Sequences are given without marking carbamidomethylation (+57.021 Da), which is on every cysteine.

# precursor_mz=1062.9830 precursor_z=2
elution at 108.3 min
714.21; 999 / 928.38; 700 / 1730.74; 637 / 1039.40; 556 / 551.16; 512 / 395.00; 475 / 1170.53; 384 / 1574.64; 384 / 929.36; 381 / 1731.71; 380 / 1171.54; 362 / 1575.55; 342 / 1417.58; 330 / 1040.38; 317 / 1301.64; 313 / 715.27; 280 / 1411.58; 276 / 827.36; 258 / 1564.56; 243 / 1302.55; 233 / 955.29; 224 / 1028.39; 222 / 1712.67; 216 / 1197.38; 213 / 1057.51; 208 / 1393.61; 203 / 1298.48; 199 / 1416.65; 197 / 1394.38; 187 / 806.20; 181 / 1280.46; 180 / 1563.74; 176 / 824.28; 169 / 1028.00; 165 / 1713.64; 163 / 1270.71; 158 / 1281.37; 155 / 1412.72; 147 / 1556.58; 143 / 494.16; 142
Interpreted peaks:
m/z 395.00: y3
m/z 494.16: y4
m/z 551.16: y5
m/z 714.21: y6
m/z 827.36: y7
m/z 928.38: y8
m/z 1057.51: y9
m/z 1170.53: y10
m/z 1301.64: y11
m/z 1416.65: y12
m/z 1563.74: y13
m/z 824.28: b7
m/z 955.29: b8
m/z 1197.38: b10
m/z 1298.48: b11
m/z 1411.58: b12
m/z 1574.64: b13
m/z 1730.74: b15
m/z 806.20: b7-H2O
m/z 1280.46: b11-H2O
m/z 1393.61: b12-H2O
m/z 1556.58: b13-H2O
m/z 1712.67: b15-H2O
m/z 715.27: y6 isotope
m/z 929.36: y8 isotope
m/z 1281.37: b11-H2O isotope
m/z 1302.55: y11 isotope
m/z 1412.72: b12 isotope
m/z 1575.55: b13 isotope
m/z 1713.64: b15-H2O isotope
m/z 1731.71: b15 isotope
Candidate: MVDTDFDMIETLYGVGYR
Probability: 99%
PTMs: none | Elemental formula: C94H141N21O31S2 | Mass error: -1.4 ppm | Intensity explained: 79% | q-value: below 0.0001 | Observed mass: 2123.951 Da | Residues whose order the peaks leave open: M1-D5, G16-R18

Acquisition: Organism: Rhizobium cf. leguminosarum. Whole-cell lysates in SDS buffer, acetone precipitation, urea/thiourea resuspension, TCEP reduction, chloroacetamide alkylation, overnight trypsin digestion, C18 StageTip cleanup; label-free DDA on LTQ Orbitrap Elite. The sample: material: whole cell lysate; treatment: sulfoquinovose. For digestion, trypsin was used. Recorded with CID fragmentation (instrument: LTQ Orbitrap Elite). Fragment masses are of low resolution, good to about 0.5 m/z.